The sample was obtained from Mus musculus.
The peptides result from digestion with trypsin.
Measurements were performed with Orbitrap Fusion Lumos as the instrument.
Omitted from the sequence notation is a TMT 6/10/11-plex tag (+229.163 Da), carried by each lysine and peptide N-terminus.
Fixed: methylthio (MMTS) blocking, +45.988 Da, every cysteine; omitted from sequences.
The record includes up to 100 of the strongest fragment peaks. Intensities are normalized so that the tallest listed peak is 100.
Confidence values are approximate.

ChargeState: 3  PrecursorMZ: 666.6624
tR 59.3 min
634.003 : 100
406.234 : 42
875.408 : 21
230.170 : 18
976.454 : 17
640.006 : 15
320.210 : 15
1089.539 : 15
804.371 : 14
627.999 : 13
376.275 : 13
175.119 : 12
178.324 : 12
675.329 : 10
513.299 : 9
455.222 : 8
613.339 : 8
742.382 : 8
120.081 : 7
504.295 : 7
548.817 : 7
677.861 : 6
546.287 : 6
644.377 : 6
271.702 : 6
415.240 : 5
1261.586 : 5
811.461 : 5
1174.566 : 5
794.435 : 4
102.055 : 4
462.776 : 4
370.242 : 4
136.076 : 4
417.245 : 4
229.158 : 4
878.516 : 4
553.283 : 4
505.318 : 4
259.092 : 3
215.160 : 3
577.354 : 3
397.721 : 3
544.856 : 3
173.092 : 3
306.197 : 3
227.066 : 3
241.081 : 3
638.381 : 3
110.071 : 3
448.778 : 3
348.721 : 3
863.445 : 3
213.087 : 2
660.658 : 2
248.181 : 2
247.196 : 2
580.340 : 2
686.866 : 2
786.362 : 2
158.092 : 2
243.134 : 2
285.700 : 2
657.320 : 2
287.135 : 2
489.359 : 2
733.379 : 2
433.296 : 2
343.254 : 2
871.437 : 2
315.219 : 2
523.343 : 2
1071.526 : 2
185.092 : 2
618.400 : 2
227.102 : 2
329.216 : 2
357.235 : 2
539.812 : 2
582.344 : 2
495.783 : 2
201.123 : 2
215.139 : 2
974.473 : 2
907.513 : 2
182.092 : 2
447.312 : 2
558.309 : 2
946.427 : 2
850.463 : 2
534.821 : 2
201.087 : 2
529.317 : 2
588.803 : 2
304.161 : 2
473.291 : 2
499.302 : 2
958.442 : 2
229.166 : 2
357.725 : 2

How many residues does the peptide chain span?
The peptide is 15 residues long.

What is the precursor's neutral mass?
Neutral mass = 3 × (m/z − 1.00728) = 1996.965 Da.

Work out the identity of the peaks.
y_1	175.119
y_2	304.161
y_3	417.245
y_4	546.287
y_5	675.329
y_6	804.371
y_7	875.408
y_8	976.454
y_9	1089.539
y_11	1261.586
b_2 2+	229.158
b_3 2+	285.700
b_6 2+	455.222
y_1-NH3	158.092
y_2-NH3	287.135
y_5-H2O	657.320
y_6-H2O	786.362
y_8-H2O	958.442
y_9-H2O	1071.526
b_4-H3PO4 2+	320.210
b_5-H3PO4 2+	348.721
b_6-H3PO4	811.461
b_6-H3PO4 2+	406.234
b_7-H3PO4 2+	462.776
b_8-H3PO4 2+	513.299
b_8-H2O 2+	553.283
b_9-H3PO4 2+	548.817
b_9-H2O 2+	588.803
b_10-H3PO4 2+	613.339
b_11-H3PO4 2+	677.861
b_12-H3PO4 2+	742.382
b_14-H3PO4 2+	863.445
parent-H3PO4 3+	634.003
parent-H2O 3+	660.658
TA internal	173.092
AE internal	201.087
LT internal	215.139
EE-H2O internal	241.081
EL internal	243.134
EE internal	259.092
imm(E)	102.055
intact tag	230.170

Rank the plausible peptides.
1) RAIS[Phospho]GDLTAEEELER 0.99

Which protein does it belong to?
Voltage-dependent L-type calcium channel subunit alpha-1S (Cacna1s, Q02789), residues 1572 to 1586.